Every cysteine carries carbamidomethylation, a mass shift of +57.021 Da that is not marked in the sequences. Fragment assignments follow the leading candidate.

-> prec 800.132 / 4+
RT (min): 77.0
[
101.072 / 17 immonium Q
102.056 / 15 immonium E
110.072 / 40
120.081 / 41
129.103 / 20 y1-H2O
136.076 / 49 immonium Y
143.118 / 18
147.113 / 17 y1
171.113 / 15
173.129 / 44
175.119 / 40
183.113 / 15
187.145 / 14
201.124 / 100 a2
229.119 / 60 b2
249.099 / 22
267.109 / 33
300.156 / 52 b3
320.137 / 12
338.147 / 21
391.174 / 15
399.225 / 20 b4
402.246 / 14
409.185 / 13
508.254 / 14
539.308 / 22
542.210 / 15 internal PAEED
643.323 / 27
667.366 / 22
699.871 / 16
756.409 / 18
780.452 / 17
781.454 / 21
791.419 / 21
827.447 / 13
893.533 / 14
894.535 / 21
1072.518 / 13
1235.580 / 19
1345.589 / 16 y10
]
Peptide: DLAVVTQSAEAPAEEDLLGPNCYYDK[GG]SK, 60%
Precursor neutral mass: 3196.499 Da

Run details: The biological source of the sample is Homo sapiens. The sample: strain: U2OS; material: cells; treatment: MG132 (proteasome inhibitor); dose: 10 µM; time: 4 h; medium: DMEM with 10% fetal bovine serum; extract: diGly (K-ε-GG) antibody enrichment; fraction: pool P1. The digestion used trypsin. The peptide ions were fragmented by HCD; the mass spectrometer was Q Exactive.